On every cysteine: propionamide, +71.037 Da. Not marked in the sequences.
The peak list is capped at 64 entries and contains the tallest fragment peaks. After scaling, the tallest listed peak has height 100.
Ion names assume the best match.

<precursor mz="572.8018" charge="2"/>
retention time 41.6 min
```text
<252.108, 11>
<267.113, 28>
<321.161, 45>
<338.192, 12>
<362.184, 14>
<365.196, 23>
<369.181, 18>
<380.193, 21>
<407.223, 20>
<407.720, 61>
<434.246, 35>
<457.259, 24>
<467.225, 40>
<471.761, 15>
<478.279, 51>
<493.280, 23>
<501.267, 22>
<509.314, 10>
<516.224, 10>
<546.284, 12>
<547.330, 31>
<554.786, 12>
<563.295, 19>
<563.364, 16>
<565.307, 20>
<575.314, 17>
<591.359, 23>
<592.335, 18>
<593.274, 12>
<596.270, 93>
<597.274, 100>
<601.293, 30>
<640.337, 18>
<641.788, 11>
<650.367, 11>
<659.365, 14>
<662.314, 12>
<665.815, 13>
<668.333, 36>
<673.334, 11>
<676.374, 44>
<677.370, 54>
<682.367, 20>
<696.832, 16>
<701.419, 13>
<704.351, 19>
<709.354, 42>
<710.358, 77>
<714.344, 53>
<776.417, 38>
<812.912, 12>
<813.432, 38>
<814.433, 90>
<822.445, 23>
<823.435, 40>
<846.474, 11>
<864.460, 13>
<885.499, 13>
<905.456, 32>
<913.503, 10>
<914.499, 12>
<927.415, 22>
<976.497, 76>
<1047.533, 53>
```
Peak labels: 369.181 b4; 776.417 y7; 905.456 y8; 976.497 y9; 1047.533 y10
Match: PAAEGEDSLKK [70%]
Measured neutral mass: 1143.589 Da

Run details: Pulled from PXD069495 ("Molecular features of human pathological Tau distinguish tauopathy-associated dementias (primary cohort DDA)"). The sample was taken from Homo sapiens. Sample conditions: material: cerebral cortex; clinical group: Alzheimer disease; extract: sarkosyl-insoluble fraction. Digestion: trypsin. Analysis was carried out on timsTOF Pro.